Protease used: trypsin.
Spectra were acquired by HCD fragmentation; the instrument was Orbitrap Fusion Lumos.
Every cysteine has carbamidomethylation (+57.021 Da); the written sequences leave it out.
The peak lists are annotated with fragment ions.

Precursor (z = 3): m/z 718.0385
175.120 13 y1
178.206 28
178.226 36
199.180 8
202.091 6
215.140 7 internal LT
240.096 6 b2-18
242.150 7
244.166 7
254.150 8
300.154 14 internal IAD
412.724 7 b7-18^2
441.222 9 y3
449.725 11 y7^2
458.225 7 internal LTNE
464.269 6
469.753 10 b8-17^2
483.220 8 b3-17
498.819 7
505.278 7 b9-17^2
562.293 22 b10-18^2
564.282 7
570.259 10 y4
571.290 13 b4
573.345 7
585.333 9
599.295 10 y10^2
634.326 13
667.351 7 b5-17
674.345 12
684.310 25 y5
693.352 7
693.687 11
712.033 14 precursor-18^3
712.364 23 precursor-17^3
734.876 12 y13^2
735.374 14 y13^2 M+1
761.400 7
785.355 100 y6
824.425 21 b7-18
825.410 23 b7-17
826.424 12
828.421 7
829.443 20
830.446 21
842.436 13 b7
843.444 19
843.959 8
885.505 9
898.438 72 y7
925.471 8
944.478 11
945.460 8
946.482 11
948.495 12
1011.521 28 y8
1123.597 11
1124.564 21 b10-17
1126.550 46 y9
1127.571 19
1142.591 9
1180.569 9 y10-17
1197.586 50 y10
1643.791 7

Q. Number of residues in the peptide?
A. The peptide is 18 residues long.

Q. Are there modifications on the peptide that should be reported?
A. Affirmative: a diglycine remnant of ubiquitin on K3.

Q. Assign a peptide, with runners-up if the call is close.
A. QEK[GG]ALSAIADLLTNEHER
Confidence: 0.99

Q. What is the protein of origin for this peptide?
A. Catenin delta-1 (CTNND1, O60716), residues 708 to 725.